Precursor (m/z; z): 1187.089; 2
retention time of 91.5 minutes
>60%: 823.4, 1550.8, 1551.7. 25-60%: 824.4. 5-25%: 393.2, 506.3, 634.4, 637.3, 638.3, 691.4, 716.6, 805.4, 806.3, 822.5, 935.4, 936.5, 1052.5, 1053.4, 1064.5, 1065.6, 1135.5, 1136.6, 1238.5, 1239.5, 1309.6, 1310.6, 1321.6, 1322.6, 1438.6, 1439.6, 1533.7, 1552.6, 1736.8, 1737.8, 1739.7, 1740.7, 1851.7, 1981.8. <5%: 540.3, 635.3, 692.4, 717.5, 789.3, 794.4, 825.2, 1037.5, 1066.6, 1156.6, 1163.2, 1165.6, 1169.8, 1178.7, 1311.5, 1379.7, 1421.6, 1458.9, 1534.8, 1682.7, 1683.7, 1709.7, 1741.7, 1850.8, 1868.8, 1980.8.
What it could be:
1. [TMT6plex]-YLQGMLEAGEGGDWPGPGGPR (confidence 0.99)
Mods: a TMT 6/10/11-plex tag on the N-terminus
Elemental formula: C102[13C]4H158N27[15N]O32S
Monoisotopic mass: 2372.1422 Da
Backbone bonds with an ion: 12 of 20
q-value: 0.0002
Source protein: PDZ and LIM domain protein 4 (PDLIM4, P50479)
Position in protein: 213-233
Precursor neutral mass: 2372.163 Da
Order taken from the database: G9-E10, G11-D13, G16-R21
Peak assignments: 393.2 b1; 506.3 b2; 540.3 y6; 634.4 b3; 635.3 b3 M+1; 637.3 y7; 638.3 y7 M+1; 691.4 b4; 692.4 b4 M+1; 794.4 a5; 806.3 y8-NH3; 822.5 b5; 823.4 y8; 824.4 y8 M+1; 935.4 b6; 936.5 b6 M+1; 1052.5 y11; 1064.5 b7; 1135.5 b8; 1136.6 b8 M+1; 1238.5 y13; 1239.5 y13 M+1; 1309.6 y14; 1310.6 y14 M+1; 1321.6 b10; 1322.6 b10 M+1; 1421.6 y15-NH3; 1438.6 y15; 1550.8 b13; 1551.7 y16; 1552.6 y16 M+1; 1682.7 y17; 1736.8 b14; 1739.7 y18; 1850.8 y19-NH3; 1980.8 y20

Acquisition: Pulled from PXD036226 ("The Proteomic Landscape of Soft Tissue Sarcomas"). In terms of species, the sample is from Homo sapiens. Experimental condition: material: formalin-fixed paraffin-embedded tumour tissue; clinical group: soft tissue sarcoma; mixed: 10 sarcoma patient samples plus pooled reference; fraction: high-pH fraction 05. Proteolysis: trypsin. Mass spectrometer Orbitrap Fusion Lumos, fragmentation CID. Low-resolution MS/MS; allow 0.5 m/z on fragment masses.